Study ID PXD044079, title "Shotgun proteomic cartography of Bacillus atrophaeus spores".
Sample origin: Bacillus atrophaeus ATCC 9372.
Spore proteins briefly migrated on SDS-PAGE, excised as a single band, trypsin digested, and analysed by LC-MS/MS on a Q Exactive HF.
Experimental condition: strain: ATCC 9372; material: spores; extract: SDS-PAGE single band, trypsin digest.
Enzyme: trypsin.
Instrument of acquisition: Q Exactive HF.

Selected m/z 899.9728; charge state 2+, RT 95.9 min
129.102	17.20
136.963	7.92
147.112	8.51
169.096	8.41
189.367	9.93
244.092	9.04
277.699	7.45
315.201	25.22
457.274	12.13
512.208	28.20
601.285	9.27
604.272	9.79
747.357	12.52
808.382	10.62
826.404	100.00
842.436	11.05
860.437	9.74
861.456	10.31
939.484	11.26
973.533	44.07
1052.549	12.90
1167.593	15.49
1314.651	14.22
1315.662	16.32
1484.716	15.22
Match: KDQLFDLIPQGGGDPAK - 99%
Molecular formula: C80H127N21O26; Theoretical neutral mass: 1797.9261 Da; Error: +2.7 ppm; Bonds covered: 8 of 16; Organism: Bacillus atrophaeus; Measured neutral mass: 1797.931 Da
Interpreted peaks:
147.11: y1
315.20: y3
601.29: y7
826.40: y9
939.48: y10
1052.55: y11
1167.59: y12
1314.65: y13
747.36: b6
860.44: b7
973.53: b8
1484.72: b14
129.10: y1-H2O
808.38: y9-H2O
842.44: b7-H2O
169.10: int. PA
244.09: int. DQ
512.21: int. PQGGGD
1315.66: y13 M+1